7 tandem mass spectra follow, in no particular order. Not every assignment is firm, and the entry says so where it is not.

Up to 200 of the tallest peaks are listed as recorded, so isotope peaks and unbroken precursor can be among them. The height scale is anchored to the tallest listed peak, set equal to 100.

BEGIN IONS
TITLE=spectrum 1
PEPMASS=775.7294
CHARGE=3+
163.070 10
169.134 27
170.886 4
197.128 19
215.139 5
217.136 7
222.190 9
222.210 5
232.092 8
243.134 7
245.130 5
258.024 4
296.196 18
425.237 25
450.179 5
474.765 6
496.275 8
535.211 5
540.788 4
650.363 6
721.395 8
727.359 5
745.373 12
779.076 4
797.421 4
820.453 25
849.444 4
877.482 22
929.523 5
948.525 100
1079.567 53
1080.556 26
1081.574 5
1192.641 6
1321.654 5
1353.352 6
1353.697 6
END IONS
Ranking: {"VAALHGTAVGAMLESTAPVVEASGS": 0.90}
Assignments: y2 163.070, y5 450.179, y8 745.373, b7 650.363, b8 721.395, b9 820.453, b10 877.482, b11 948.525, b11 2+ 474.765, b12 1079.567, b13 1192.641, y3-H2O 232.092, y8-H2O 727.359, internal-PV-CO 169.134, internal-PV 197.128, internal-LE-CO 215.139, internal-ML-CO 217.136, internal-LE 243.134, internal-ML 245.130, internal-PVV 296.196, internal-PVVE 425.237, internal-PVVEA 496.275

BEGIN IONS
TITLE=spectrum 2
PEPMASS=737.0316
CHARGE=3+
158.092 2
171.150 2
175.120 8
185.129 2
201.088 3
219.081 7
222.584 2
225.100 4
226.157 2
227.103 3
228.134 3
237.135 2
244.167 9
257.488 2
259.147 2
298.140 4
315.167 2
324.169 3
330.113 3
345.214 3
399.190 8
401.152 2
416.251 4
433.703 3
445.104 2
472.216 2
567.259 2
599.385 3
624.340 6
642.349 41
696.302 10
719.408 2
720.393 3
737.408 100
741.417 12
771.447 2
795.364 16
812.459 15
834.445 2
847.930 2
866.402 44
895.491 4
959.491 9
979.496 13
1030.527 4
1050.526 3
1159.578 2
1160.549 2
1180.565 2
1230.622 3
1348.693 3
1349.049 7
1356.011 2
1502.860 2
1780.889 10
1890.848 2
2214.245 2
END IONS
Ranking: {"SHVNEEVAIAEAM[Oxidation]AVPEATPK": 0.99}
Assignments: y2 244.167, y3 345.214, y4 416.251, y6 642.349, y7 741.417, y8 812.459, y9 959.491, y10 1030.527, y11 1159.578, y12 1230.622, b2 225.100, b3 324.169, b5 567.259, b6 696.302, b7 795.364, b8 866.402, b8 2+ 433.703, b9 979.496, b10 1050.526, y2-H2O 226.157, y6-H2O 624.340, y9-CH4SO 895.491, internal-AI 185.129, internal-AE 201.088, internal-AM[Oxidation] 219.081, internal-PE 227.103, internal-HV 237.135, internal-PEA 298.140, internal-PEAT 399.190

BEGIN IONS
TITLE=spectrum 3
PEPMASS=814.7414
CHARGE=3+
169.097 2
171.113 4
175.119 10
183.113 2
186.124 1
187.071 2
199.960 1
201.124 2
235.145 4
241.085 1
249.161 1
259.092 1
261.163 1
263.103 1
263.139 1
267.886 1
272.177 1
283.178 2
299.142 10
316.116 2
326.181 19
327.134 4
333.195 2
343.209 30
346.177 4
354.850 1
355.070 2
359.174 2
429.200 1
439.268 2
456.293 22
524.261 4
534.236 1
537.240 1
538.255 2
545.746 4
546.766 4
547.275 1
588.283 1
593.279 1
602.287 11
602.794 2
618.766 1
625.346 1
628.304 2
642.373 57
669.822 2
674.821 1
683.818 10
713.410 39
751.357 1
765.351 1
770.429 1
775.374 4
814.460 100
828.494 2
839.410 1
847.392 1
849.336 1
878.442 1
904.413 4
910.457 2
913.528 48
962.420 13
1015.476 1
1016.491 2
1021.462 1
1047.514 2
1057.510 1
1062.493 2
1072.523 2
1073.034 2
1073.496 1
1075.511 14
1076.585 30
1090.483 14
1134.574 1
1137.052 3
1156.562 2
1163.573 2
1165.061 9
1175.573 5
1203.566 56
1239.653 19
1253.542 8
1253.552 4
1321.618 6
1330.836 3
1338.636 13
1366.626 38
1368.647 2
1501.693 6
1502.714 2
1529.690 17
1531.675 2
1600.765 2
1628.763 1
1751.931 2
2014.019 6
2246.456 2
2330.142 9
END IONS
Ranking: {"IGEEFDRDLQYYVTAWLPAR": 0.99}
Assignments: y1 175.119, y3 343.209, y4 456.293, y5 642.373, y6 713.410, y8 913.528, y9 1076.585, y10 1239.653, y14 1751.931, y16 2014.019, y19 2+ 1165.061, b2 171.113, b4 429.200, b7 847.392, b8 962.420, b9 1075.511, b9 2+ 538.255, b10 1203.566, b10 2+ 602.287, b11 1366.626, b11 2+ 683.818, b12 1529.690, b12 2+ 765.351, b13 1628.763, y3-NH3 326.181, y4-NH3 439.268, y5-NH3 625.346, y19-NH3 2+ 1156.562, b10-H2O 2+ 593.279, b11-H2O 2+ 674.821, a9 1047.514, a10 1175.573, a11 1338.636, a12 1501.693, a13 1600.765, internal-PA 169.097, internal-VT-H2O 183.113, internal-GE 187.071, internal-VT 201.124, internal-YV-CO 235.145, internal-EE 259.092, internal-FD 263.103, internal-YV 263.139, internal-YY-CO 299.142, internal-GEE 316.116, internal-YY 327.134, internal-TAW 359.174, b10 2+ M+1 602.794

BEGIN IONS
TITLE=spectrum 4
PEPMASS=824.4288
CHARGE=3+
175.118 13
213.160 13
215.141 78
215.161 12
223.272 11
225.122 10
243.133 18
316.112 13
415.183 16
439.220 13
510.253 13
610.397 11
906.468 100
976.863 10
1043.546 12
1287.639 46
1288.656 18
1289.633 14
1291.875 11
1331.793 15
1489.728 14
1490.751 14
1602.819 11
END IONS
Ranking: {"ELVDAEVIITTPFHPGYLTAER": 0.90}
Assignments: y1 175.118, y8 906.468, y11 1287.639, y13 1489.728, y14 1602.819, b2 243.133, b2-H2O 225.122, b4-H2O 439.220, b5-H2O 510.253, a2 215.141, internal-LV 213.160, internal-DAE 316.112, internal-VDAE 415.183

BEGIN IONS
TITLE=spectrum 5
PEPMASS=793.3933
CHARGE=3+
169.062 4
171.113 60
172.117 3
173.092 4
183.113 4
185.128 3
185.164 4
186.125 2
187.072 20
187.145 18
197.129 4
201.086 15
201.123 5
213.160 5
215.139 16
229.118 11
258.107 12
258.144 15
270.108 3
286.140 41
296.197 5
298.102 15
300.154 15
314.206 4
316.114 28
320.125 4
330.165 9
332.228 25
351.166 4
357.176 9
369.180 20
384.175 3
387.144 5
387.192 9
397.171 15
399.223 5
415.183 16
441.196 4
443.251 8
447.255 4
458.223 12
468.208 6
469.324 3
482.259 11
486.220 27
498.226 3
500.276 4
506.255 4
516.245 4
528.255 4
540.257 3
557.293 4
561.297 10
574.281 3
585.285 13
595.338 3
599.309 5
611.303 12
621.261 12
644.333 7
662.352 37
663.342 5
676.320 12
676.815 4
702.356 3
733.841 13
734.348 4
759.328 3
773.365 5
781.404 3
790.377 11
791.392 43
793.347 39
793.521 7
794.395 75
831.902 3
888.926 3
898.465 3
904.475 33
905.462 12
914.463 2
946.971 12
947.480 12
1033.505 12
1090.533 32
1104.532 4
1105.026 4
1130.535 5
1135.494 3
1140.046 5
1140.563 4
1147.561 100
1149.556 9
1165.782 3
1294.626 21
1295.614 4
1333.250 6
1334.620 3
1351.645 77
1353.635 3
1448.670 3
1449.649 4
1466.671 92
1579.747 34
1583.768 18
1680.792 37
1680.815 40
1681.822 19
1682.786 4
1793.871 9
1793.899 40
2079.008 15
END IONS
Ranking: {"VAEGEVITLDGFGGEIETNDGKK": 0.99}
Assignments: y3 332.228, y4 447.255, y5 561.297, y6 662.352, y7 791.392, y8 904.475, y9 1033.505, y10 1090.533, y11 1147.561, y11 2+ 574.281, y12 1294.626, y13 1351.645, y13 2+ 676.320, y14 1466.671, y14 2+ 733.841, y15 1579.747, y15 2+ 790.377, y16 1680.815, y17 1793.899, y18 2+ 946.971, y20 2079.008, y21 2+ 1104.532, y22 2+ 1140.046, b2 171.113, b3 300.154, b4 357.176, b5 486.220, b6 585.285, y6-H2O 644.333, y7-H2O 773.365, y7-H2O 2+ 387.192, y11-NH3 1130.535, y13-NH3 1334.620, y14-H2O 1448.670, y14-NH3 1449.649, y16-H2O 2+ 831.902, y17-NH3 2+ 888.926, b5-H2O 468.208, b8-H2O 781.404, a5 458.223, a6 557.293, internal-EG-H2O 169.062, internal-AE-CO 173.092, internal-VI-CO 185.164, internal-GK 186.125, internal-EG 187.072, internal-IT-CO 187.145, internal-IT-H2O 197.129, internal-AE 201.086, internal-EV-CO 201.123, internal-VI 213.160, internal-IT 215.139, internal-EV 229.118, internal-AEG 258.107, internal-GEV 286.140, internal-VIT-H2O 296.197, internal-EGE-H2O 298.102, internal-VIT 314.206, internal-EGE 316.114, internal-DGF 320.125, internal-TLD 330.165, internal-GEVI 399.223, internal-EGEV 415.183, internal-EVIT 443.251, b2 M+1 172.117, y14 2+ M+1 734.348, y18 2+ M+1 947.480, y21 2+ M+1 1105.026, y16 M+1 1681.822

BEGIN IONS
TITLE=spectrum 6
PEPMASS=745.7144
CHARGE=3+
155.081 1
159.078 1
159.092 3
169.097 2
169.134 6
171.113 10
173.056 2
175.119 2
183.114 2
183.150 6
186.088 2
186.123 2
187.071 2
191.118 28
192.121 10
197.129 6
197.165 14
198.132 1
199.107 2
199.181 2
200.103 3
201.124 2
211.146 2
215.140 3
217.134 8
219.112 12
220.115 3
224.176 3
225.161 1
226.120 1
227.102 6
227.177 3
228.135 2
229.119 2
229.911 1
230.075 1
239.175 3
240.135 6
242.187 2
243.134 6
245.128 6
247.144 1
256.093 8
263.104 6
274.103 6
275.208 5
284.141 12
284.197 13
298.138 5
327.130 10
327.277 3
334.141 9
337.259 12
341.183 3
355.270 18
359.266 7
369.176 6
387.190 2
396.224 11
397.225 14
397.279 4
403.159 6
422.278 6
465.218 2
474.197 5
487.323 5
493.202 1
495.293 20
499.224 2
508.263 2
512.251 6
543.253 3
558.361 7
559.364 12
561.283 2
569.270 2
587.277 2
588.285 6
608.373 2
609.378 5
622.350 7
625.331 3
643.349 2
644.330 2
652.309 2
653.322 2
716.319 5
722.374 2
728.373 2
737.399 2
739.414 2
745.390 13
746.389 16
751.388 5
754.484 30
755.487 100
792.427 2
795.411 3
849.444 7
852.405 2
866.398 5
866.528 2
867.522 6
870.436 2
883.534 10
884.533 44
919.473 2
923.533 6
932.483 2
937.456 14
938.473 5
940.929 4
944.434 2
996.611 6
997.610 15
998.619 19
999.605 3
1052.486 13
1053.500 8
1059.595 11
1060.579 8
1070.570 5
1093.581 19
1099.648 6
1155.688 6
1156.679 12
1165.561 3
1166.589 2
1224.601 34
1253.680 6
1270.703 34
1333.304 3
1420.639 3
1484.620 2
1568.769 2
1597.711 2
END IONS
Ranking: {"KLLPWLDGM[Oxidation]LDADEAEFKK": 0.90}
Assignments: y2 275.208, y3 422.278, y5 622.350, y6 751.388, y8 937.456, y9 1052.486, y10 1165.561, y14 1597.711, y16 2+ 940.929, b2 242.187, b3 355.270, b7 866.528, b8 923.533, b9 1070.570, b2-H2O 224.176, b2-NH3 225.161, b3-H2O 337.259, b3-H2O 2+ 169.134, a3 327.277, immonium W 159.092

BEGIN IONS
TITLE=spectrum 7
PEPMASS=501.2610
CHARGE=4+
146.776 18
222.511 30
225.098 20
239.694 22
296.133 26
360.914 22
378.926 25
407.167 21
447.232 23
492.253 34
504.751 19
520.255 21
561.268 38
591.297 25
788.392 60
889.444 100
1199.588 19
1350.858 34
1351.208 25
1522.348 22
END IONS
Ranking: {"LQASHITAPGHTNLNSQGR": 0.60}
Assignments: y4 447.232, y5 561.268, y7 788.392, y8 889.444, y9-H2O 2+ 504.751, b5-NH3 520.255, internal-SH 225.098, internal-ASH 296.133

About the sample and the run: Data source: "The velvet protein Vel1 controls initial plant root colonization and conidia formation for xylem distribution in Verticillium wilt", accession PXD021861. The sample was sourced from Verticillium dahliae JR2. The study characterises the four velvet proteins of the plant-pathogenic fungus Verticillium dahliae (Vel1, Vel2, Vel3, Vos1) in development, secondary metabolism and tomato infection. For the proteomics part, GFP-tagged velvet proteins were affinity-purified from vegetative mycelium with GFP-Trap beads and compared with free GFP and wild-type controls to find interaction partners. Proteins were proteolysed with trypsin. Spectra from Q Exactive HF. The software merged each recognised isotope cluster into one peak at charge 1.